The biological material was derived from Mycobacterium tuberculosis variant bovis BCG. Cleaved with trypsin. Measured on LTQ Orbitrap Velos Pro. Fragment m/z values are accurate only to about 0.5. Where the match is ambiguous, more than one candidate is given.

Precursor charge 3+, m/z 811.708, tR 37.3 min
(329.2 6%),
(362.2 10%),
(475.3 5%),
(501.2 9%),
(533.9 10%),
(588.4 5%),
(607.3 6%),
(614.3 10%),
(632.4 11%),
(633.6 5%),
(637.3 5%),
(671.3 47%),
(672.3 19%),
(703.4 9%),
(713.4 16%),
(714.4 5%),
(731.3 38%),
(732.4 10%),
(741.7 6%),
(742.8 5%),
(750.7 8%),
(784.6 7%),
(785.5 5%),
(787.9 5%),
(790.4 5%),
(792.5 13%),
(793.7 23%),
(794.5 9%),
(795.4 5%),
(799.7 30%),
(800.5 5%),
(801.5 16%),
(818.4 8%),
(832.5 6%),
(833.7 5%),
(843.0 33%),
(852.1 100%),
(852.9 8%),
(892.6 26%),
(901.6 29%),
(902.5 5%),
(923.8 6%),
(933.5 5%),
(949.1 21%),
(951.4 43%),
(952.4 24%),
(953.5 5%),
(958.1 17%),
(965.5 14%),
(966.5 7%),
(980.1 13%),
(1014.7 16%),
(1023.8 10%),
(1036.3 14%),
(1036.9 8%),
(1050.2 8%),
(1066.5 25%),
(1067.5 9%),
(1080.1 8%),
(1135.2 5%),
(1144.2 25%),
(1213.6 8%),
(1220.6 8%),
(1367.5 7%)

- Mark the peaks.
  362.2  y4
475.3  y5 +L
588.4  y6 +L
703.4  y7 +D
818.4  y8 +D
965.5  y9 +M(+15.99)
1066.5  y10 +T
533.9  y10++
1213.6  y11 +F
607.3  y11++
750.7  y14++ +TDA
852.1  y16++ +TT
901.6  y17++ +V
958.1  y18++ +L
1023.8  y19++ +M
632.4  b7
731.3  b8 +V
832.5  b9 +T
933.5  b10 +T
1220.6  b13 +TDA
1367.5  b14 +F
980.1  b19++
1080.1  b21++ +LS
1144.2  b23++ +GA
800.5  y8-H2O
792.5  y15-H2O++
843.0  y16-H2O++
892.6  y17-H2O++
949.1  y18-H2O++
1014.7  y19-H2O++
1050.2  y20-H2O++
501.2  b6-H2O
614.3  b7-H2O
713.4  b8-H2O
799.7  b16-H2O++
1135.2  b23-H2O++
801.5  y15++ or y8-NH3
714.4  b8-H2O isotope
732.4  b8 isotope
966.5  y9 isotope
1067.5  y10 isotope

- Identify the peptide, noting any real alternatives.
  {"GDGSAMLVTTTDAFTM(+15.99)DDLLSGAK": "99%"}